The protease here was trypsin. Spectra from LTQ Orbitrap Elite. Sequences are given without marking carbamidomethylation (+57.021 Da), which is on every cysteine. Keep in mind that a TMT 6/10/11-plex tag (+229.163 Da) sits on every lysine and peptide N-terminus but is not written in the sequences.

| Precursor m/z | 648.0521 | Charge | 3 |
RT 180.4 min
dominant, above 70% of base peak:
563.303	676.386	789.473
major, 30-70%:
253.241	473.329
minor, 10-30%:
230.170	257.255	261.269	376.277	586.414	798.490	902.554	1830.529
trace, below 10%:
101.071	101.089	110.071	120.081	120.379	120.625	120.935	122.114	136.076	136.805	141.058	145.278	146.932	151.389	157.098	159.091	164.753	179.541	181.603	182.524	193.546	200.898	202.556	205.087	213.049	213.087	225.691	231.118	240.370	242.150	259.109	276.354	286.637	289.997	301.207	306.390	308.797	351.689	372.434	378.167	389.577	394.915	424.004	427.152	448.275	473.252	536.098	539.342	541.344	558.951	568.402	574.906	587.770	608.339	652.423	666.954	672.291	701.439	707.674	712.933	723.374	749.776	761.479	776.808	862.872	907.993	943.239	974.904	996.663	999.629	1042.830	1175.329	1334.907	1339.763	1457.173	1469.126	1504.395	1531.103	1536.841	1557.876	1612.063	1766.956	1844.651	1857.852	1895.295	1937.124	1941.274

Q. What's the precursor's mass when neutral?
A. First m/z − 1.00728, then × 3: 1941.134 Da.

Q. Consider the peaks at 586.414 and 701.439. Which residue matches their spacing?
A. The spacing comes out at 115.025. That corresponds to aspartate (D), residue mass 115.027.

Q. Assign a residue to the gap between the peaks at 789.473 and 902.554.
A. The step is 113.081; leucine or isoleucine (L/I) has residue mass 113.084 and matches it.

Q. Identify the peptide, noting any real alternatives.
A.
- AFDLIIQNPDLPK | high, 99%

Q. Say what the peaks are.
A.
mz,ion
376.28,y1
473.33,y2
586.41,y3
701.44,y4
798.49,y5
301.21,b1
448.28,b2
563.30,b3
676.39,b4
789.47,b5
902.55,b6
568.40,y3-H2O
761.48,a5
213.09,int(PD)
242.15,int(IQ)
101.07,imm Q
120.08,imm F
230.17,whole tag